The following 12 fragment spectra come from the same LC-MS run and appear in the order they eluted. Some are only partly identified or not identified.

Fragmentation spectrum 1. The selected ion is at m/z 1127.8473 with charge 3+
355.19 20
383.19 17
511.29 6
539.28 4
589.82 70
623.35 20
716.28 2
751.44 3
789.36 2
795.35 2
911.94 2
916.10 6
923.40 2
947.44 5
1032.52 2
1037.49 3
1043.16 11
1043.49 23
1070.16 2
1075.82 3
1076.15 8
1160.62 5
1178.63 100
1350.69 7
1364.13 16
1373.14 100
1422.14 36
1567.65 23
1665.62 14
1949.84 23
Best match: GVPN(+0.98)GIPAEDS(+79.97)EQLASGQEAGDPGC(+57.02)LKPLHEK
Probability: 0.60
Also possible: none of these, 0.40
Observed mass: 3380.520 Da
What each peak is: b6 = 539.28, y10++ = 589.82, y5 = 623.35, y6 = 751.44, y17++ = 911.94, y18++ = 947.44, y30+++ = 1075.82, y30+++ M+1 = 1076.15, y10-H2O = 1160.62, y10 = 1178.63, y12 = 1350.69, y26-H3PO4++ = 1373.14, y26++ = 1422.14

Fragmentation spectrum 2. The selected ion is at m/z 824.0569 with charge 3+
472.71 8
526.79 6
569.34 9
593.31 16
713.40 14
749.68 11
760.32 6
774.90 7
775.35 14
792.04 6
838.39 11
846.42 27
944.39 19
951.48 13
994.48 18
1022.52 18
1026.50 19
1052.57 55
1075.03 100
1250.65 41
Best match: KSTGSVDYLALDFQPSS(+79.97)PSPHR via the M+1 peak
Probability: 0.70
Also possible: KSTGSVDYLALDFQPSSPS(+79.97)PHR via the M+1 peak, 0.10; none of these, 0.20
These differ only in where the modification sits.
Observed mass: 2469.149 Da (M+1 peak)
What each peak is (first sequence): y8++ = 472.71, y5 = 593.31, y6 = 760.32, b8 = 838.39, y8-H3PO4 = 846.42, y8 = 944.39, b9 = 951.48, b10 = 1022.52, b12 = 1250.65

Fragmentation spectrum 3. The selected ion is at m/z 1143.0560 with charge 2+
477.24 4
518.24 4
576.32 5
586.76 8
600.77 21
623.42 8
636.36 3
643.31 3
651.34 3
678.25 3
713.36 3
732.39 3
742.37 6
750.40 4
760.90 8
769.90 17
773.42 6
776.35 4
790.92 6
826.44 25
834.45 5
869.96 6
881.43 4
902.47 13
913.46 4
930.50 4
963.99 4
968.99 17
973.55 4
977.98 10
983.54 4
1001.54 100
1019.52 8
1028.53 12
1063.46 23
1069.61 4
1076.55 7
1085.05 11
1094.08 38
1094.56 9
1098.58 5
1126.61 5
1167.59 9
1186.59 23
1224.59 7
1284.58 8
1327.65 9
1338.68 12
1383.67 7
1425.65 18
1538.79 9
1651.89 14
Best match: APEKPLHEVPS(+79.97)GNSLLSSETI
Probability: 0.80
Also possible: APEKPLHEVPSGNS(+79.97)LLSSETI, 0.20
These differ only in where the modification sits.
Observed mass: 2284.097 Da
What each peak is (first sequence): internal PLHE = 477.24, y5-H2O = 518.24, b6 = 636.36, b14-H3PO4++ = 713.36, b15-H3PO4++ = 769.90, b7 = 773.42, b16-H3PO4++ = 826.44, b17-H3PO4++ = 869.96, y17-H3PO4++ = 881.43, b8 = 902.47, b18-H3PO4++ = 913.46, b19-H3PO4++ = 977.98, b9-H2O = 983.54, b9 = 1001.54, b20-H3PO4++ = 1028.53, prec-H3PO4++ = 1094.08, b10 = 1098.58, b11-H3PO4 = 1167.59, y12-H3PO4 = 1186.59, y12 = 1284.58, b13-H3PO4 = 1338.68, b15-H3PO4 = 1538.79, b16-H3PO4 = 1651.89

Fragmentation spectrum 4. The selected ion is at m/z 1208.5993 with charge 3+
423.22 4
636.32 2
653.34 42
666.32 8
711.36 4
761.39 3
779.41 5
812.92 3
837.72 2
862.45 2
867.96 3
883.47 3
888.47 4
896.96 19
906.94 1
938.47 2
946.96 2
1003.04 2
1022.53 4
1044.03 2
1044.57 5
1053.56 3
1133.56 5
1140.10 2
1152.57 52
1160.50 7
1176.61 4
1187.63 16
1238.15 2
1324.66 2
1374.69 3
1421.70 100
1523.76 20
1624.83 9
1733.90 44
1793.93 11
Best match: ESQLAHIKDEPPPLS(+79.97)PAPLTPATPSSLDPFFSR via the M+1 peak
Probability: 0.85
Also possible: ESQLAHIKDEPPPLSPAPLT(+79.97)PATPSSLDPFFSR via the M+1 peak, 0.05
These differ only in where the modification sits.
Calculated monoisotopic mass: 3621.7756 Da
Intensity explained: 69%
Cleavages seen: 7 of 32
Observed mass: 3622.776 Da (M+1 peak)
Order not fixed by the main ion series: E1-H6, K8-D9, E10-T20, A22-T23, P24-D28, P29-R33
What each peak is (first sequence): y5-NH3 = 636.32, y5 = 653.34, b6 = 666.32, y13++ = 711.36, b7-H2O = 761.39, b7 = 779.41, b15-H3PO4++ = 812.92, b17-H3PO4++ = 896.96, b9 = 1022.53, b10-H2O = 1133.56, y10 = 1152.57, b22-H2O++ = 1176.61, y23-H3PO4++ = 1187.63, y12 = 1324.66, y13 = 1421.70, b15-H3PO4 = 1624.83

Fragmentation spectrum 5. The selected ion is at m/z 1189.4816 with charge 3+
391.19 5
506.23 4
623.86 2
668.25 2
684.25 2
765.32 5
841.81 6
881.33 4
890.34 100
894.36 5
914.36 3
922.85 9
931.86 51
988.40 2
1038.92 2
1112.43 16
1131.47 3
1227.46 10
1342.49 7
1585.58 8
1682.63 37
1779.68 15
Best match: YFDEEFTAQM(+15.99)ITIT(+79.97)PPDQDDSMEC(+57.02)VDSER via the M+1 peak
Probability: 0.98
Calculated monoisotopic mass: 3564.3932 Da
Intensity explained: 96%
Cleavages seen: 12 of 28
Observed mass: 3565.423 Da (M+1 peak)
Order not fixed by the main ion series: Y1-E5, F6-Q9, M10-T14, D17-Q18, S21-M22, C24-V25, S27-R29
What each peak is: y3 = 391.19, y4 = 506.23, internal PPDQDD = 668.25, b5 = 684.25, y6 = 765.32, y14++ = 841.81, y15-H2O++ = 881.33, y15++ = 890.34, y7 = 894.36, b7-H2O = 914.36, y16-H3PO4++ = 931.86, y17-H3PO4++ = 988.40, y18-H3PO4++ = 1038.92, y9 = 1112.43, b9 = 1131.47, y10 = 1227.46, y11 = 1342.49, y13 = 1585.58, y14 = 1682.63, y15 = 1779.68

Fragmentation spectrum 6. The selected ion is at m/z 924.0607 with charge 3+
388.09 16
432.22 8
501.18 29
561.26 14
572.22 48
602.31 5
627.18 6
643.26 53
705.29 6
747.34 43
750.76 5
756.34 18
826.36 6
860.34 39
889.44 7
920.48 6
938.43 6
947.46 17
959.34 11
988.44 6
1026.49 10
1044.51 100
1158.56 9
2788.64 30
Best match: TEDVM(+15.99)FISDNES(+79.97)FNPSLWEEQR via the M+1 peak
Probability: 0.40
Also possible: T(+79.97)EDVM(+15.99)FISDNESFNPSLWEEQR via the M+1 peak, 0.25; TEDVM(+15.99)FIS(+79.97)DNESFNPSLWEEQR via the M+1 peak, 0.20; none of these, 0.15
These differ only in where the modification sits.
Observed mass: 2769.160 Da (M+1 peak)
What each peak is (first sequence): y3 = 432.22, y4 = 561.26, y5 = 747.34, y7 = 947.46, y8-H2O = 1026.49, y8 = 1044.51, y9 = 1158.56

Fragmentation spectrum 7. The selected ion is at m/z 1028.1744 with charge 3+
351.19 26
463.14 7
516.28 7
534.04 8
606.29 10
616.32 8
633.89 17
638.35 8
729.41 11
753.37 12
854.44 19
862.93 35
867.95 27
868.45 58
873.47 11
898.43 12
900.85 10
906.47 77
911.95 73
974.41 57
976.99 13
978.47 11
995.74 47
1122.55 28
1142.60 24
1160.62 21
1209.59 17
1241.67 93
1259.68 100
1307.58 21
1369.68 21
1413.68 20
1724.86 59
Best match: KVDSSVLGSLSSVPLTGFSFS(+79.97)PGNSSLFGK via the M+1 peak
Probability: 0.85
Also possible: none of these, 0.15
Calculated monoisotopic mass: 3080.5107 Da
Intensity explained: 56%
Cleavages seen: 8 of 29
Observed mass: 3081.501 Da (M+1 peak)
Order not fixed by the main ion series: K1-V6, G8-S9, L10-S12, P14-F18, S19-S21, P22-N24, S25-K30
What each peak is: internal PLTGF = 516.28, b6 = 616.32, y6 = 638.35, b7 = 729.41, y17-H3PO4++ = 862.93, b9 = 873.47, y9 = 906.47, y11-H3PO4 = 1122.55, b12-H2O = 1142.60, b12 = 1160.62, y12-H3PO4 = 1209.59, b13-H2O = 1241.67, b13 = 1259.68, y12 = 1307.58, y14-H3PO4 = 1413.68, y17-H3PO4 = 1724.86

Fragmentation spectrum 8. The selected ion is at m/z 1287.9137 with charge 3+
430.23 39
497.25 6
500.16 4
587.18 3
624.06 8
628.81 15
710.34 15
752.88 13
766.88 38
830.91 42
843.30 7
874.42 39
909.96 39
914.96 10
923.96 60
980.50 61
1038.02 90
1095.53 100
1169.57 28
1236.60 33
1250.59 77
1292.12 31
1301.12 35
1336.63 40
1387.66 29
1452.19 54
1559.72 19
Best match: NRPEERPTFEYIQSVLDDFYTATESQY(+79.97)QQQP via the M+2 peak
Probability: 0.80
Also possible: none of these, 0.20
Observed mass: 3860.719 Da (M+2 peak)
What each peak is: b4 = 497.25, internal QY(+79.97)Q = 500.16, b10++ = 628.81, b11++ = 710.34, b12++ = 766.88, b13++ = 830.91, b14++ = 874.42, b15-H2O++ = 914.96, b15++ = 923.96, b8 = 980.50, b17++ = 1038.02, b18++ = 1095.53, b20++ = 1250.59, b21-H2O++ = 1292.12, b21++ = 1301.12, b22++ = 1336.63

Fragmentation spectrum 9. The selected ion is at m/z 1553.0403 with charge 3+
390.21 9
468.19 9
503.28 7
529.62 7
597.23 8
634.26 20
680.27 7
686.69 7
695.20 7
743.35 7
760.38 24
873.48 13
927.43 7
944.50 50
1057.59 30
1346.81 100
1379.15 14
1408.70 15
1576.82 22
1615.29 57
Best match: EFLEPDS(+79.97)WETLDQQ(+0.98)QFFTEEELKEYENIIALQENELK via the M+1 peak
Probability: 0.10
Also possible: EFLEPDS(+79.97)WETLDQQQ(+0.98)FFTEEELKEYENIIALQENELK via the M+1 peak, 0.10; EFLEPDS(+79.97)WETLDQQQFFTEEELKEYENIIALQENELK via the M+2 peak, 0.10; EFLEPDS(+79.97)WETLDQ(+0.98)QQFFTEEELKEYENIIALQENELK via the M+1 peak, 0.10; none of these, 0.60
A deamidated peptide is hard to tell from a heavier isotope of the unmodified one.
Observed mass: 4656.099 Da (M+1 peak)
What each peak is (first sequence): b3 = 390.21, y4 = 503.28, y6-NH3 = 743.35, y6 = 760.38, y7 = 873.48, y8 = 944.50, y9 = 1057.59, y13 = 1576.82, y26++ = 1615.29

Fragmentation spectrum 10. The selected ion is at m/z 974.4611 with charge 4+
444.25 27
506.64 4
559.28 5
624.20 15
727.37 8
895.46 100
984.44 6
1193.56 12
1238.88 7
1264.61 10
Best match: APPLPDS(+79.97)PQPLASS(+79.97)PGPWGLEALAGGDLM(+15.99)PAPADPTAR via the M+1 peak
Probability: 0.45
Also possible: APPLPDS(+79.97)PQPLAS(+79.97)SPGPWGLEALAGGDLM(+15.99)PAPADPTAR via the M+1 peak, 0.10; none of these, 0.45
These differ only in where the modification sits.
Observed mass: 3893.815 Da (M+1 peak)
What each peak is (first sequence): y4 = 444.25, y5 = 559.28, y7 = 727.37, y9 = 895.46, b11 = 1193.56, b12 = 1264.61

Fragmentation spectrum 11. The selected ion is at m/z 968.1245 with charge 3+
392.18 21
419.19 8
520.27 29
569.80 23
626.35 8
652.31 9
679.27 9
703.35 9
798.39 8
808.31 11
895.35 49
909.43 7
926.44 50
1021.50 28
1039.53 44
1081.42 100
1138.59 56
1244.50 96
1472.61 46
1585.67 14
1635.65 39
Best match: QPGC(+57.02)LLEQLVLYDIYW(+15.99)SEEMEDR
Probability: 0.65
Also possible: QP(+15.99)GC(+57.02)LLEQLVLYDIYWSEEMEDR, 0.20; none of these, 0.15
These differ only in where the modification sits.
Observed mass: 2901.352 Da
What each peak is (first sequence): internal LYD = 392.18, y3 = 419.19, b6-NH3 = 652.31, y5 = 679.27, b7 = 798.39, y6 = 808.31, y7 = 895.35, b8-NH3 = 909.43, b8 = 926.44, b9-H2O = 1021.50, b9 = 1039.53, b10 = 1138.59

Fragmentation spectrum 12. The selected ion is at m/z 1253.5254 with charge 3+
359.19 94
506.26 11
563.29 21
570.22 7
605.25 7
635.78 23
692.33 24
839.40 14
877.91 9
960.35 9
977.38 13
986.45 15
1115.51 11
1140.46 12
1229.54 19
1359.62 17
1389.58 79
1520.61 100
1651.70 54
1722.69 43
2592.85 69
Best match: DNEVDFQEYC(+57.02)VFLSC(+57.02)IAM(+15.99)MC(+57.02)NEFFEGFPDK via the M+1 peak
Probability: 0.90
Calculated monoisotopic mass: 3756.5227 Da
Intensity explained: 65%
Cleavages seen: 12 of 29
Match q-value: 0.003
Observed mass: 3757.554 Da (M+1 peak)
Order not fixed by the main ion series: D1-E8, C10-M18, P28-K30
What each peak is: y3 = 359.19, y4 = 506.26, y5 = 563.29, y6 = 692.33, y7 = 839.40, b8-NH3 = 960.35, b8 = 977.38, y8 = 986.45, y9 = 1115.51, b9 = 1140.46, y10 = 1229.54, y11 = 1389.58, y12 = 1520.61

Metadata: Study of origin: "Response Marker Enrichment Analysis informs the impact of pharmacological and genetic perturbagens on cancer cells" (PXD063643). Sampled organism(s): Homo sapiens. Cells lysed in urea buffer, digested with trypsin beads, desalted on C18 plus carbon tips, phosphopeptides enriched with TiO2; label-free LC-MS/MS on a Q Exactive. Sample conditions: strain: MV4-11; material: acute myeloid leukaemia cell line cells; health: acute myeloid leukaemia; extract: phosphopeptide enrichment (TiO2). Protease used: trypsin. Acquisition instrument: Q Exactive.